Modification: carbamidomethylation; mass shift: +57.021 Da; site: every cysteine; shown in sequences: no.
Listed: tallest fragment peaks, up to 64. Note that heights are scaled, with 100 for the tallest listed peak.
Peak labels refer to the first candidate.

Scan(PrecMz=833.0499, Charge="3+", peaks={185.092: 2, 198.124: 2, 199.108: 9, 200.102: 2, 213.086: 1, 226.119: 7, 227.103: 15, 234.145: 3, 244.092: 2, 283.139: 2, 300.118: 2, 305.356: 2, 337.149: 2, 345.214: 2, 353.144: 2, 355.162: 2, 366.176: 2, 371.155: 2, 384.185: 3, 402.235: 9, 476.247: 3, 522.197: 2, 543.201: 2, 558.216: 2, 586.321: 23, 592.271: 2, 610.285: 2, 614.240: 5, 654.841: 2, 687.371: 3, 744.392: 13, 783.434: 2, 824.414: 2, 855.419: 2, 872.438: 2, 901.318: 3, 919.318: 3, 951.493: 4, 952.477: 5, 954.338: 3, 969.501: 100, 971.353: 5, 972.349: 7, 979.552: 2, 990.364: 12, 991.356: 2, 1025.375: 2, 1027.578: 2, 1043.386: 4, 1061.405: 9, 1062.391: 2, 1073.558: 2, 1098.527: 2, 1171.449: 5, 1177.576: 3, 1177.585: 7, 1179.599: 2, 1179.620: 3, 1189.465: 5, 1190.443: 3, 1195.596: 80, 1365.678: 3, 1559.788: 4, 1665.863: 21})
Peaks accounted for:
mz,ion
234.145,y2 +SK
402.235,y4 +PA
586.321,y6 +PS
687.371,y7 +T
744.392,y8 +G
872.438,y9 +Q
969.501,y10 +P
1098.527,y11 +E
1195.596,y12 +P
654.841,y13^2 +L
1365.678,y14 +G
919.318,b10
990.364,b11 +A
1061.405,b12 +A
1189.465,b14 +AG
855.419,y9-NH3
951.493,y10-H2O
952.477,y10-NH3
476.247,y10-H2O^2
1177.585,y12-H2O
213.086,b2-H2O
300.118,b3-H2O
371.155,b4-H2O
543.201,b6-H2O
614.240,b7-H2O
901.318,b10-H2O
972.349,b11-H2O
1043.386,b12-H2O
1171.449,b14-H2O
185.092,internal PS
198.124,internal PQ-CO
199.108,internal TP
200.102,internal GAA
226.119,internal PQ
227.103,internal PE
244.092,internal ADG
283.139,internal PQG
337.149,internal EPQ-H2O
355.162,internal EPQ
384.185,internal PQGT
610.285,internal PEPQGT
Call: ETSADGADDGAAAGLPEPQGTPSPASK (confidence 99%)
PTMs: none
Formula: C102H161N29O44
Monoisotopic mass: 2496.1252 Da
Cleavages seen: 14 of 26
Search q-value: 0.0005
Source protein: mRNA stability protein (BJF96_g7107, A0A2J8CPL0)
Protein positions: 125-151
Species: Verticillium dahliae

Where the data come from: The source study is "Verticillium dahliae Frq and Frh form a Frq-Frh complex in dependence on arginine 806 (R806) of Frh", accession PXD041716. The biological material was derived from Verticillium dahliae JR2. Recorded for this sample: strain: JR2; material: mycelium; medium: simulated xylem medium; time: 2 days; extract: GFP pull-down eluate. Proteolytic enzyme: trypsin. Run on Q Exactive HF. Multiply charged fragments may be listed at their singly charged m/z, since the data were charge-deconvoluted.